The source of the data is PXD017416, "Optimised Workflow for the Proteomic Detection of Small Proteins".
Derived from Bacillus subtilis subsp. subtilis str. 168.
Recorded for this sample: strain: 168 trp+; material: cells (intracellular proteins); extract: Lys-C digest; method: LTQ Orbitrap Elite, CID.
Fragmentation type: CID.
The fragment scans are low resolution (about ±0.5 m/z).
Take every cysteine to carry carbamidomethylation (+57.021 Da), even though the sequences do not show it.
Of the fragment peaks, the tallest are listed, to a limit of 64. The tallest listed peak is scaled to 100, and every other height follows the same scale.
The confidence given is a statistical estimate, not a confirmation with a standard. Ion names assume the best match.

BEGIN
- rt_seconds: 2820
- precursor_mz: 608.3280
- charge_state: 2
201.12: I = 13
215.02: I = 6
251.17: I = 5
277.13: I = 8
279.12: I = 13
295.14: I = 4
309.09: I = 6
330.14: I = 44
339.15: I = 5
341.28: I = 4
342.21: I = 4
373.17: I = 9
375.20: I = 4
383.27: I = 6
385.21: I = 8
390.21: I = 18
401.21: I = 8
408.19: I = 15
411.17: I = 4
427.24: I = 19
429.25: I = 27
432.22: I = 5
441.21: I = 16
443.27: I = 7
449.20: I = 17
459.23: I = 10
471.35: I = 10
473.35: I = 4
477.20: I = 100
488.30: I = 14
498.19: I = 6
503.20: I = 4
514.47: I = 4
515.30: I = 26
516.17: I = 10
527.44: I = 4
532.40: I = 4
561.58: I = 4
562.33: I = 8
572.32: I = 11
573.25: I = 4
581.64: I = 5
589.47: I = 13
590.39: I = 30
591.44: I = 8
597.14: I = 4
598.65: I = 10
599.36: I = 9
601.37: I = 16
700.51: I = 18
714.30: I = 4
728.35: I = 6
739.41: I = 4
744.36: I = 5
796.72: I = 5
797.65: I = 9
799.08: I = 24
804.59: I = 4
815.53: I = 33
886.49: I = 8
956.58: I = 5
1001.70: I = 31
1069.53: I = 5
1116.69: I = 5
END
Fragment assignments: 488.30 y4 | 601.37 y5 | 700.51 y6 | 815.53 y7 | 408.19 y7^2 | 886.49 y8 | 1001.70 y9 | 1116.69 y10 | 215.02 b2 | 330.14 b3 | 401.21 b4 | 728.35 b7 | 956.58 b9 | 1069.53 b10 | 471.35 y4-NH3 | 383.27 b4-H2O | 498.19 b5-H2O | 373.17 a4 or y3 | 599.36 prec-H2O^2
Proposed peptide: VDDADVIDIIK
Match confidence: almost certain, 99%
Elemental formula: C53H90N12O20 | Matched intensity: 33% | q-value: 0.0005 | From protein: Sporulation initiation inhibitor protein Soj (soj, P37522) | Location: 65-75 | Organism: Bacillus subtilis | Measured neutral mass: 1214.641 Da | Order not shown by the fragments: D8-I9